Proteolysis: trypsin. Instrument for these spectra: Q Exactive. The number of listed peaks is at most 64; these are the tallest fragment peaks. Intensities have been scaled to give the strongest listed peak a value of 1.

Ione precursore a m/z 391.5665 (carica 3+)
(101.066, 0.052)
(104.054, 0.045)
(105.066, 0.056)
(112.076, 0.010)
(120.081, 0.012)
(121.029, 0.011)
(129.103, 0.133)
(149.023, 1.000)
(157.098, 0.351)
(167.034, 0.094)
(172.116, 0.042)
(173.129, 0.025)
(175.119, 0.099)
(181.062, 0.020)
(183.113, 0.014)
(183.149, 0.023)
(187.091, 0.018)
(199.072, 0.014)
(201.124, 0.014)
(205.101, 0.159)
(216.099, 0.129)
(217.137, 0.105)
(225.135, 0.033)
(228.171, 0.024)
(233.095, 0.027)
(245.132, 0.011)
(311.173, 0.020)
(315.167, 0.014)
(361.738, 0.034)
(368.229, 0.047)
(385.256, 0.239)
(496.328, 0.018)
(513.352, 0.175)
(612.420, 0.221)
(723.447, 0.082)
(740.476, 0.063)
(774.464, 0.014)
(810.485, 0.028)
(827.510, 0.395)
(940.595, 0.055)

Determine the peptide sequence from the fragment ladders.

A precursor at m/z 391.5665 with charge 3+ means a neutral mass of 1171.678 Da.

From a start of water plus a proton (19.018), the y ions read from the C-terminal end:
y1 175.119: +156.101 = R
y3 385.256: +210.137 = a gap, perhaps L/I + P
y4 513.352: +128.096 = K
y5 612.420: +99.068 = V
y6 740.476: +128.056 = Q
y7 827.510: +87.034 = S
y8 940.595: +113.085 = L/I
Remaining mass between the last y ion and MH+: 232.09 = a gap, perhaps M + T

Sequence with mass gaps: (232.09 Da)LSQVK(210.137 Da)R. Read L as L or I.

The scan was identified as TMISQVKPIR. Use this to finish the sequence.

TM accounts for the 232.09 gap (calc. 232.088).
PI accounts for the 210.137 gap (calc. 210.137).
Peptide mass: 1171.675 Da (calculated).

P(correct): 0.99
Explained peaks: 175.12 [y1] | 385.26 [y3] | 513.35 [y4] | 612.42 [y5] | 740.48 [y6] | 827.51 [y7] | 940.60 [y8] | 233.10 [b2] | 368.23 [y3-17] | 496.33 [y4-17] | 723.45 [y6-17] | 810.49 [y7-17] | 205.10 [a2] | 173.13 [int(IS-28)] | 183.11 [int(IS-18)] | 201.12 [int(IS)] | 216.10 [int(SQ)] | 217.14 [int(MI-28)] | 228.17 [int(VK)] | 245.13 [int(MI)] | 315.17 [int(SQV)] | 104.05 [immonium M]